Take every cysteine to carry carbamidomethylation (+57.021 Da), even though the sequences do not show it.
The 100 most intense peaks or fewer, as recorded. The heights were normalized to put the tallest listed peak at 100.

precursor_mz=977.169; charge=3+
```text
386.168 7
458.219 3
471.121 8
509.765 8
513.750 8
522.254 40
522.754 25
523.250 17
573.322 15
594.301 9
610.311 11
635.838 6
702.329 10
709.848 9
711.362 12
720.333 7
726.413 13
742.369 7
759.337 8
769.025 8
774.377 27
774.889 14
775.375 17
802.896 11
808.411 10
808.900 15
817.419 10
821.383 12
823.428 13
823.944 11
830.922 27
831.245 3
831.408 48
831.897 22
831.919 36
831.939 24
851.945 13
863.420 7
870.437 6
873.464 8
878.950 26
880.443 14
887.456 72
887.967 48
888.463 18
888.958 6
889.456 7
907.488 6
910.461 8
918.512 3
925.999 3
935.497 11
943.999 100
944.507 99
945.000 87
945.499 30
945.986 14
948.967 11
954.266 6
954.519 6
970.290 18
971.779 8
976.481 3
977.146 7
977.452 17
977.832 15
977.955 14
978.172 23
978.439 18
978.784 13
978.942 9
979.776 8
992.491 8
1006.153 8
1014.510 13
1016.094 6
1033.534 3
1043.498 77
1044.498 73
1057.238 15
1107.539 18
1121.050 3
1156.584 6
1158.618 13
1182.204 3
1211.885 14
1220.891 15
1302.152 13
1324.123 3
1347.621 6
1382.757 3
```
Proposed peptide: DAGHIALNAGIGAGAEEILIPEEDLGLDR
Certainty: 0.90
Next best: -
Chemical formula: C126H205N35O45; Intensity explained: 47%; Bonds covered: 8 of 28; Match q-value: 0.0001; Neutral mass: 2928.485 Da
Explained peaks: 513.750 [y9-NH3++], 522.254 [y9++], 522.754 [y9++ isotope], 709.848 [b16++], 774.377 [b17++], 817.419 [y7], 830.922 [b18++], 863.420 [b9], 878.950 [b19-NH3++], 887.456 [b19++], 935.497 [b20-NH3++], 943.999 [b20++], 944.507 [b20++ isotope], 945.000 [b20++ 2nd isotope], 945.499 [b20++ 3rd isotope], 948.967 [y18++], 1033.534 [b11], 1043.498 [y9], 1044.498 [y9 isotope], 1156.584 [y10], 1382.757 [y12]

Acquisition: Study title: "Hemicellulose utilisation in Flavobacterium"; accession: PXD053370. The sample originates from Flavobacterium sp. F52. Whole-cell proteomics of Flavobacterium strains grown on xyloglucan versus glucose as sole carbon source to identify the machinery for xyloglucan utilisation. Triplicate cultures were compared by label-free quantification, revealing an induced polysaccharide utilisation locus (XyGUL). Conditions of this sample: strain: DSM2064 (UW101); material: whole cells; medium: minimal A medium with xyloglucan. Protease used: trypsin. Source instrument: Orbitrap Fusion.